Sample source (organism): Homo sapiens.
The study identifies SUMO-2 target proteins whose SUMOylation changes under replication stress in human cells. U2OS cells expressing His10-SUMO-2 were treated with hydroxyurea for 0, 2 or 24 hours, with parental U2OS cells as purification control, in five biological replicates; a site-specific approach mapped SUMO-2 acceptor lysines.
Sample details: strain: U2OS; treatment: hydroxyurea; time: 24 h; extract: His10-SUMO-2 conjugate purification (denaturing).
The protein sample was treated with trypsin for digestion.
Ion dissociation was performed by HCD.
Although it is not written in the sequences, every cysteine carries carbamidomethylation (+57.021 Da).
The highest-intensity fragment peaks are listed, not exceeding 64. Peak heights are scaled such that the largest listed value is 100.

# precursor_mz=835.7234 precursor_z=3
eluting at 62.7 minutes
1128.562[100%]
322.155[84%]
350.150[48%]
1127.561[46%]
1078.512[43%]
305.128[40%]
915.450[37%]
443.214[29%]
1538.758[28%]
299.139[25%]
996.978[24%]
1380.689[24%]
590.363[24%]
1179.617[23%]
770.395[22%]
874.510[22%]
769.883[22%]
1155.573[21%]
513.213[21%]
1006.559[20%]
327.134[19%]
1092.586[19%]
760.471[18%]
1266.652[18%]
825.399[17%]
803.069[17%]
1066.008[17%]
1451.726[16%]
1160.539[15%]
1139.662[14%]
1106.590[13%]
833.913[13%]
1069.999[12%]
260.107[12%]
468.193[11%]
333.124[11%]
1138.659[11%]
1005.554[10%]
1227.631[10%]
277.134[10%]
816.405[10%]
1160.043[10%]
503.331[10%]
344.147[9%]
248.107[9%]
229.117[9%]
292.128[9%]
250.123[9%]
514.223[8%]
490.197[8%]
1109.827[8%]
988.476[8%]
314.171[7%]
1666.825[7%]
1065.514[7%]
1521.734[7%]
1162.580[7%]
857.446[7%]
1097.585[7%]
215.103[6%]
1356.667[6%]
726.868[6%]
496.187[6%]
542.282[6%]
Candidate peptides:
1. WYYYYQSANSSSMNGLSSLRK: 99%
Mods: none
Bonds covered: 16 of 20
Source protein: Zinc fingers and homeoboxes protein 1 (ZHX1, Q9UKY1)
Residues the ladder does not order: G15-L16, S18-K21
Ions assigned: 292.128 int. YQ, 299.139 int. YY-28, 322.155 a2, 327.134 int. YY, 333.124 int. SMN, 350.150 b2, 490.197 int. YYY, 503.331 y4, 513.213 b3, 590.363 y5, 760.471 y7, 769.883 y15^2, 825.399 y16-17^2, 833.913 y16^2, 874.510 y8, 915.450 y17^2, 988.476 y18-17^2, 996.978 y18^2, 1005.554 y9, 1069.999 y19-17^2, 1078.512 y19^2, 1092.586 y10, 1160.043 y20^2, 1160.539 y20^2 M+1, 1162.580 y11-17, 1179.617 y11, 1266.652 y12, 1380.689 y13, 1451.726 y14, 1521.734 y15-17, 1538.758 y15, 1666.825 y16